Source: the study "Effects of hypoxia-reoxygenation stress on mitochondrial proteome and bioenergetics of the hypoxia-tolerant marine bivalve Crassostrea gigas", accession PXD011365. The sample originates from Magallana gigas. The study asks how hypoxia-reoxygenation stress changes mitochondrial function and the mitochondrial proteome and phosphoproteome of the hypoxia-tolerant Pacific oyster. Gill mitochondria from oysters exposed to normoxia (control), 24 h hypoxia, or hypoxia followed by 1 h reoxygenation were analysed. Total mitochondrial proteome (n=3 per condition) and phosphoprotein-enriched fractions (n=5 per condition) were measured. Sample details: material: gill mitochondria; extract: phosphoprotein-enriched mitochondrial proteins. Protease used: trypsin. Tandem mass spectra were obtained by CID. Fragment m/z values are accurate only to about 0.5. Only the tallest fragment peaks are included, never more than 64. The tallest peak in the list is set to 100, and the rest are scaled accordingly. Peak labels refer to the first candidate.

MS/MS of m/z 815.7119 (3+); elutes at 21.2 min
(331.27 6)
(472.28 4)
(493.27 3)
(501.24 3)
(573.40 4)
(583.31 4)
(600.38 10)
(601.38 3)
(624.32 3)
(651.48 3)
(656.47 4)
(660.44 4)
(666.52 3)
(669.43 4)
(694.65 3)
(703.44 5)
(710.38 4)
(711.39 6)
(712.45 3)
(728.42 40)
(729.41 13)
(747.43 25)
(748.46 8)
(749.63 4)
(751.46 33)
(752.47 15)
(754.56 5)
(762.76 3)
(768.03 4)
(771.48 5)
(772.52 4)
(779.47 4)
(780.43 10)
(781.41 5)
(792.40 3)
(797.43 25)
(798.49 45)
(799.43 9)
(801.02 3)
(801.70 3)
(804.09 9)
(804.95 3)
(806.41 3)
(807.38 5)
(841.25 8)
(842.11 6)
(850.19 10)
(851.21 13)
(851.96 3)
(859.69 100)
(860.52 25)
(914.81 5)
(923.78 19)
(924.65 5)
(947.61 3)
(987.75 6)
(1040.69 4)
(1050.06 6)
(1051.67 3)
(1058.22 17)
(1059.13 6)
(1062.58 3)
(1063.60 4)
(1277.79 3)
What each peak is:
* 331.27 = y(3)
* 573.40 = y(5)
* 660.44 = y(6)
* 747.43 = y(7)
* 947.61 = y(9)
* 1062.58 = y(10)
* 1277.79 = y(12)
* 703.44 = y(13)(2+)
* 859.69 = y(16)(2+)
* 923.78 = y(17)(2+)
* 987.75 = y(18)(2+)
* 1051.67 = y(19)(2+)
* 472.28 = b(4)
* 600.38 = b(5)
* 728.42 = b(6)
* 1040.69 = b(9)
* 850.19 = b(15)(2+)
* 1058.22 = b(19)(2+)
* 583.31 = b(5)-17
* 710.38 = b(6)-18
* 711.39 = b(6)-17
* 797.43 = a(7)
* 601.38 = b(5) isotope
* 712.45 = b(6)-17 isotope
* 729.41 = b(6) isotope
* 748.46 = y(7) isotope
Hits:
#1 SQQQQQPSQQSQDTVSSNQPSK, 99%
Monoisotopic mass: 2444.1164 Da | Share of listed intensity explained: 54% | Protein match: Vitellogenin-6 (CGI_10021817, K1QNA2) | Position in protein: 1530-1551 | Protein's organism: Magallana gigas | Residues the ladder does not order: S1-Q3, P7-Q9, S11-Q12, T14-V15, N18-Q19, P20-K22